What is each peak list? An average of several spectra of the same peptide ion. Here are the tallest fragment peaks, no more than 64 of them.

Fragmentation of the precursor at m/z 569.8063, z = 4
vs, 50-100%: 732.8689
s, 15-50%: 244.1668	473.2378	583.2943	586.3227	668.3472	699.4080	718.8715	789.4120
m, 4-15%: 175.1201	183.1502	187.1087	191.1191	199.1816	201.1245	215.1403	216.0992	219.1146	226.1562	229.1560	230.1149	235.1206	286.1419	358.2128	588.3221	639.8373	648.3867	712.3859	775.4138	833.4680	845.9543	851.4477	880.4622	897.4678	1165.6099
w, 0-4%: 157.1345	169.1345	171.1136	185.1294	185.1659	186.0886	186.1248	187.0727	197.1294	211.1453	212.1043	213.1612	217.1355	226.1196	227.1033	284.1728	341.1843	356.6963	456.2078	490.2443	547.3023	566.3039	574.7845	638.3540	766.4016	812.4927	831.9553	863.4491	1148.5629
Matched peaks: 244.1668 y2 +PK; 358.2128 y3 +N; 473.2378 y4 +D; 586.3227 y5 +I; 699.4080 y6 +L; 812.4927 y7 +I; 219.1146 b2 +AF; 490.2443 b4 +RD; 583.2943 b9(2+); 639.8373 b10(2+) +I; 668.3472 b11(2+) +G; 732.8689 b12(2+) +E; 789.4120 b13(2+) +I; 845.9543 b14(2+) +L; 226.1562 y2-H2O; 341.1843 y3-NH3; 456.2078 y4-NH3; 1148.5629 b9-NH3; 574.7845 b9-NH3(2+); 191.1191 a2; 171.1136 int(IG); 187.0727 int(GE); 212.1043 int(NP); 286.1419 int(DIG)
Peptide matches:
1) AFRDYLRQDIGEILIDNPK, near certain
PTMs: none
Chemical formula: C102H162N28O31
Theoretical neutral mass: 2275.1961 Da
Matched intensity: 61%
Source protein: Ribonuclease E (rne, P21513)
Residues: 217-235
Stretches of unproven order: A1-F2, R3-D4, Y5-D9, P18-K19

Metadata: The sample originates from Escherichia coli. Dissociation method: HCD.